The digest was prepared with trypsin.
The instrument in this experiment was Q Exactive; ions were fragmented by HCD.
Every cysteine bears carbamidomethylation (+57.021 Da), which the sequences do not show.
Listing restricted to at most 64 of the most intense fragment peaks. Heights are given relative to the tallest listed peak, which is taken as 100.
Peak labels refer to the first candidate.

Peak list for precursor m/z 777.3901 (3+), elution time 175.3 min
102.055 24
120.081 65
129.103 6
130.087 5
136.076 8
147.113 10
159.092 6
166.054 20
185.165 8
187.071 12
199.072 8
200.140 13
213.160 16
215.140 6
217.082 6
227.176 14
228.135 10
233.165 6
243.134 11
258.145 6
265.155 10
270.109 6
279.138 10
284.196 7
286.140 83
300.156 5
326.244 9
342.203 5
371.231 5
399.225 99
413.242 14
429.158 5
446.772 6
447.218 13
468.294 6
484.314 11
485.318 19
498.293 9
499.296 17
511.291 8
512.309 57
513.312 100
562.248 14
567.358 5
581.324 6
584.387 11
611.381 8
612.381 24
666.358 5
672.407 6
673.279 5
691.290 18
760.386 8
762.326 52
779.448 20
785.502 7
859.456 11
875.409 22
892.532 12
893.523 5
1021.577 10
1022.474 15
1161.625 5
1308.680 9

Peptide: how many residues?
21 amino acid residues.

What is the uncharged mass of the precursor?
2329.148 Da, i.e. (m/z − 1.00728) × 3.

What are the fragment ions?
147.113 y1; 447.218 y4; 562.248 y5; 691.290 y6; 762.326 y7; 875.409 y8; 1022.474 y9; 666.358 b6; 779.448 b7; 892.532 b8; 1021.577 b9; 1308.680 b12; 129.103 y1-H2O; 130.087 y1-NH3; 258.145 y2-H2O; 673.279 y6-H2O; 1161.625 b11-H2O; 102.055 E immonium; 120.081 F immonium; 159.092 W immonium

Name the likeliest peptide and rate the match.
1) WPATPLLLEASEFIAEDGNEK 0.99

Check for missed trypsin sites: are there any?
No missed sites.